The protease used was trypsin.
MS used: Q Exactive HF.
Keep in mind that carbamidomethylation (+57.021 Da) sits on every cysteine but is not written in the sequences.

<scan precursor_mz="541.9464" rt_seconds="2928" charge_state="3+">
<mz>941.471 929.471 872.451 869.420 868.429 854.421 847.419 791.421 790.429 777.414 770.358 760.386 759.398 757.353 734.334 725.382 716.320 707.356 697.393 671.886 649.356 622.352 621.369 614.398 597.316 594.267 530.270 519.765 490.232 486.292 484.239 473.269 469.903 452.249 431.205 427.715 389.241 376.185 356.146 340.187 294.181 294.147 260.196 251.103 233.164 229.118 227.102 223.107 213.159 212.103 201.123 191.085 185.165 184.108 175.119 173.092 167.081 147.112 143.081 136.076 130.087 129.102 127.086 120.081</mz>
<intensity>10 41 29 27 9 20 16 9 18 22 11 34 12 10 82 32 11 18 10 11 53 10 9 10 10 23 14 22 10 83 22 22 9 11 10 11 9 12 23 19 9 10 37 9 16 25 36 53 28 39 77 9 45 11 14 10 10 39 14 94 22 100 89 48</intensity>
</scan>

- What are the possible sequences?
  - SYKPEEIQYPELK | almost certain

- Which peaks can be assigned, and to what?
  147.11 [y1] | 260.20 [y2] | 389.24 [y3] | 486.29 [y4] | 649.36 [y5] | 777.41 [y6] | 251.10 [b2] | 734.33 [b6] | 847.42 [b7] | 129.10 [y1-H2O] | 130.09 [y1-NH3] | 759.40 [y6-H2O] | 760.39 [y6-NH3] | 294.15 [b5-H2O²⁺] | 716.32 [b6-H2O] | 223.11 [a2] | 340.19 [PEL internal] | 356.15 [PEE internal] | 484.24 [KPEE internal] | 136.08 [imm(Y)]

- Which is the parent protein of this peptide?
  Uncharacterized protein (100118565, A0A7M6UW47), residues 438 to 450.